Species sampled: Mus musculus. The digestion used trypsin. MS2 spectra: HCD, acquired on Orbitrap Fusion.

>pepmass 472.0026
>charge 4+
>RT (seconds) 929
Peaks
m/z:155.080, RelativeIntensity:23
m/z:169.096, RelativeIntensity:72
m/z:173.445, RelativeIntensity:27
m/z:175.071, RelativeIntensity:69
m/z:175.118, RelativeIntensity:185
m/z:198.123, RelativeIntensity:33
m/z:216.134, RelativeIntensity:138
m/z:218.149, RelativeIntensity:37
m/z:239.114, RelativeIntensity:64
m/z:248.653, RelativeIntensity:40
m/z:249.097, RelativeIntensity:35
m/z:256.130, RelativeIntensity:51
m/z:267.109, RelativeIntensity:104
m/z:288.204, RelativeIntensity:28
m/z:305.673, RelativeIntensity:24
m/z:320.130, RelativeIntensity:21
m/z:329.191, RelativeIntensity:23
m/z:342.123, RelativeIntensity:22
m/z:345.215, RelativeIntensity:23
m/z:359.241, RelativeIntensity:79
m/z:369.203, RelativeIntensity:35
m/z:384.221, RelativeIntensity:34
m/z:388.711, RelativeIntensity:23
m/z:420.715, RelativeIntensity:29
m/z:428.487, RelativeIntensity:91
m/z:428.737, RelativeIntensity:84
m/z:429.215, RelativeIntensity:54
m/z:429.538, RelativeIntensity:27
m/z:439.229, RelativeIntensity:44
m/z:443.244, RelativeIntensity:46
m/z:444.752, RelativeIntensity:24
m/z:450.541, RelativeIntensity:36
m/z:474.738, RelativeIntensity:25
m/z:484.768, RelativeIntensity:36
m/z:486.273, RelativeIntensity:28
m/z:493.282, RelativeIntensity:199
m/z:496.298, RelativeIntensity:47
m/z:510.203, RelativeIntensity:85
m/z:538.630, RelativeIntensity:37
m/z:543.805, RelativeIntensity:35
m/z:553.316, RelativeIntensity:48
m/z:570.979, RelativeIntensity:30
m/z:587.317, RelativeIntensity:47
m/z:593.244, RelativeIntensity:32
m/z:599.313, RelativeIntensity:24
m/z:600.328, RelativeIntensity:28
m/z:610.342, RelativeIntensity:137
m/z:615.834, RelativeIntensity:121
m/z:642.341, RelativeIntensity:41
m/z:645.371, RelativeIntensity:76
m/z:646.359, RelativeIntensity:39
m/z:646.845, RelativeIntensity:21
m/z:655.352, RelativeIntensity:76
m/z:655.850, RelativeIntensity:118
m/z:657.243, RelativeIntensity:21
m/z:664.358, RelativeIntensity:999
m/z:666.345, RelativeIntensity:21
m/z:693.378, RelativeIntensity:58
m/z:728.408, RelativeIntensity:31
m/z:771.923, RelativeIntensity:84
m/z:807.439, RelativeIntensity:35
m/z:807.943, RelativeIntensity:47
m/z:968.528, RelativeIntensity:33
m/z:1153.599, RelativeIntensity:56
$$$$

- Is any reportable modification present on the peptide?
  Negative.

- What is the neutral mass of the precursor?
  First m/z − 1.00728, then × 4: 1883.981 Da.

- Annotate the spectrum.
  175.118,y1
645.371,y6
444.752,y8++
493.282,y9++
329.191,y9+++
543.805,y10++
587.317,y11++
615.834,y12++
664.358,y13++
443.244,y13+++
728.408,y14++
771.923,y15++
807.439,y16++
538.630,y16+++
570.979,y17+++
428.487,y17++++
175.071,b2
655.352,b7
968.528,y9-NH3
484.768,y9-NH3++
655.850,y13-NH3++
155.080,int(PG)
169.096,int(PA)
198.123,int(SK-H2O)
216.134,int(SK)
256.130,int(SPA)
428.737,y17++++ M+1
807.943,y16++ M+1

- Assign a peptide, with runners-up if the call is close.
  SSPASKPGSTPSRPSSAKR
Estimated confidence: 0.99